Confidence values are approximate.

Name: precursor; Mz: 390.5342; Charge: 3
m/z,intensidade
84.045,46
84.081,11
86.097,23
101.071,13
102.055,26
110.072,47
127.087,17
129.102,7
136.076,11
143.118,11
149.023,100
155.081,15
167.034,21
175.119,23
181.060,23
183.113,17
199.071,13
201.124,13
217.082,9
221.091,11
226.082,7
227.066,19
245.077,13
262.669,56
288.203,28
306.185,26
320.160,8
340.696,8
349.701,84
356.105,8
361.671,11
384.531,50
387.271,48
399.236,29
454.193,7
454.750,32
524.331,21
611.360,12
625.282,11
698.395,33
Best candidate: QDEVSSHVLR
Assignment confidence: 0.99
PTMs: none | Calculated monoisotopic mass: 1168.5836 Da | Share of listed intensity explained: 69% | Backbone bonds with an ion: 7 of 9 | From protein: 3,4-dihydroxy-2-butanone 4-phosphate synthase (ribB, A1B2B1) | Position in protein: 316-325 | Measured neutral mass: 1168.581 Da | Residues whose order the peaks leave open: Q1-E3
Marked peaks:
- 84.05: imm. E-H2O
- 86.10: imm. L/I
- 101.07: a(1)
- 102.06: imm. E
- 110.07: imm. H
- 175.12: y(1)
- 217.08: DE-CO internal
- 226.08: b(2)-H2O
- 227.07: b(2)-NH3
- 245.08: DE internal
- 262.67: y(4)++
- 288.20: y(2)
- 306.19: y(5)++
- 340.70: y(6)-H2O++
- 349.70: y(6)++
- 356.11: b(3)-NH3
- 384.53: p-H2O+++
- 387.27: y(3)
- 399.24: y(7)++
- 454.19: b(4)-H2O
- 454.75: y(8)-H2O++
- 524.33: y(4)
- 611.36: y(5)
- 698.40: y(6)

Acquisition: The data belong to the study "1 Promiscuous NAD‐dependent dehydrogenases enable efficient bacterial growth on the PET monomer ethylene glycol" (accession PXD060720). The sample derives from Paracoccus denitrificans SD1. Conditions of this sample: material: cells. Proteolysis: trypsin. Note that the data were acquired on Orbitrap Exploris 480 with HCD fragmentation.